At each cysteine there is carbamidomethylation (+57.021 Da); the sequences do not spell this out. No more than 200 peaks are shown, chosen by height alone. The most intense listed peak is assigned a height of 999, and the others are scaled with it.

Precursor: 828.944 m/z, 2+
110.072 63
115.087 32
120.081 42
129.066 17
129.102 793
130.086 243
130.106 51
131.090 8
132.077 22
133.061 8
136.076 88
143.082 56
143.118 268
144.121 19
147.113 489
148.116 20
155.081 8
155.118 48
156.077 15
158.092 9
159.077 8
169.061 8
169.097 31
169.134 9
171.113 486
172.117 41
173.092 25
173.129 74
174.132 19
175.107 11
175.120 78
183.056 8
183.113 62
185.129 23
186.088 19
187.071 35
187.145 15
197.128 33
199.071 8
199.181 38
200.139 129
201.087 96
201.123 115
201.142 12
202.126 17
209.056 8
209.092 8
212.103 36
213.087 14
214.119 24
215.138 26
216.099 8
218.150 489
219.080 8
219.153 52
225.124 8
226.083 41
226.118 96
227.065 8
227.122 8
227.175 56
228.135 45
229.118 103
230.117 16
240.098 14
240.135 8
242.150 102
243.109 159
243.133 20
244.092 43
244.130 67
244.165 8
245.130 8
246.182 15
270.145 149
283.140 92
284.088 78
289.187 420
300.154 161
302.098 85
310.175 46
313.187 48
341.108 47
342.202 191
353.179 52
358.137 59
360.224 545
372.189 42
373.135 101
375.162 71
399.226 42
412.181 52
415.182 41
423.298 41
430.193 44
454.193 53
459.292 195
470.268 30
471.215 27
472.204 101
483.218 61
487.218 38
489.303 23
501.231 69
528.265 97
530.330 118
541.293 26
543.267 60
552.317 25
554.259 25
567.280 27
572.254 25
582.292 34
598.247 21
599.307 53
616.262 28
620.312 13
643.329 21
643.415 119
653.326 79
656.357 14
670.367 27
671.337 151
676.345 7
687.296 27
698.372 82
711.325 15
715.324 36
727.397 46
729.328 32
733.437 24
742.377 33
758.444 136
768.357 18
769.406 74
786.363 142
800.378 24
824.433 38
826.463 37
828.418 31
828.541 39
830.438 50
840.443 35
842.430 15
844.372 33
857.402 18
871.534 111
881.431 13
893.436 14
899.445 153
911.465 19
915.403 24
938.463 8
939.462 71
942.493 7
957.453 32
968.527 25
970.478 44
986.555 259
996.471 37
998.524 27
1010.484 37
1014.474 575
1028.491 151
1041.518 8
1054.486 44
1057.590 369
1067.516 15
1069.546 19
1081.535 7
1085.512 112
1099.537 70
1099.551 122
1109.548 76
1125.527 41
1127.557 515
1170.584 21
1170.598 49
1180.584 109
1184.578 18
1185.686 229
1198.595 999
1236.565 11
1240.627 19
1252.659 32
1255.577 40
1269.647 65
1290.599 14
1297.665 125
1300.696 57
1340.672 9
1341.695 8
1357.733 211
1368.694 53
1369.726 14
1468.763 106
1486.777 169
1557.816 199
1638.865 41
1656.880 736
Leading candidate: VAEGDKADIDLAVAAAK
Certainty: confident
Modifications: none | Formula: C71H121N19O26 | Theoretical neutral mass: 1655.8730 Da | Cleavages seen: 15 of 16 | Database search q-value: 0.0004 | Observed mass: 1655.873 Da | Residues the ladder does not order: G4-D5
Fragment annotation: 115.087 [internal AA-CO] | 129.102 [y1-H2O] | 130.086 [y1-NH3] | 130.106 [y1-H2O iso1] | 131.090 [y1-NH3 iso1] | 143.082 [internal AA] | 143.118 [a2] | 144.121 [a2 iso1] | 147.113 [y1] | 148.116 [y1 iso1] | 159.077 [internal EG-CO] | 169.061 [internal EG-H2O] | 171.113 [b2] | 172.117 [b2 iso1] | 173.092 [internal AE-CO] | 185.129 [internal LA] | 187.071 [internal EG] | 200.139 [y2-H2O] | 201.087 [internal AE] | 201.123 [y2-NH3] | 201.142 [y2-H2O iso1] | 202.126 [y2-NH3 iso1] | 214.119 [internal AAA] | 218.150 [y2] | 219.153 [y2 iso1] | 229.118 [internal DI] | 242.150 [internal AVA] | 244.130 [internal DK] | 284.088 [internal EGD-H2O] | 289.187 [y3] | 300.154 [b3] | 302.098 [internal EGD] | 313.187 [internal AVAA] | 342.202 [internal IDL] | 360.224 [y4] | 372.189 [internal GDKA] | 373.135 [internal AEGD] | 399.226 [internal DLAV] | 415.182 [internal ADID] | 430.193 [internal EGDK] | 454.193 [b5-H2O] | 459.292 [y5] | 472.204 [b5] | 530.330 [y6] | 582.292 [b6-H2O] | 643.415 [y7] | 653.326 [b7-H2O] | 670.367 [y14-H2O++] | 671.337 [b7] | 676.345 [b14-NH3++] | 758.444 [y8] | 768.357 [b8-H2O] | 786.363 [b8] | 881.431 [b9-H2O] | 899.445 [b9] | 986.555 [y10] | 996.471 [b10-H2O] | 1014.474 [b10] | 1057.590 [y11] | 1109.548 [b11-H2O] | 1127.557 [b11] | 1170.598 [a12] | 1180.584 [b12-H2O] | 1185.686 [y12] | 1198.595 [b12] | 1297.665 [b13] | 1357.733 [y14] | 1368.694 [b14] | 1468.763 [y15-H2O] | 1486.777 [y15] | 1557.816 [y16] | 1656.880 [p]

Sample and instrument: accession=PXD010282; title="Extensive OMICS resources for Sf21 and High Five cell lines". Species listed for the study: Spodoptera frugiperda and Trichoplusia ni. The peptides result from digestion with trypsin. Fragments with a clear isotope pattern were recalculated as singly charged ions.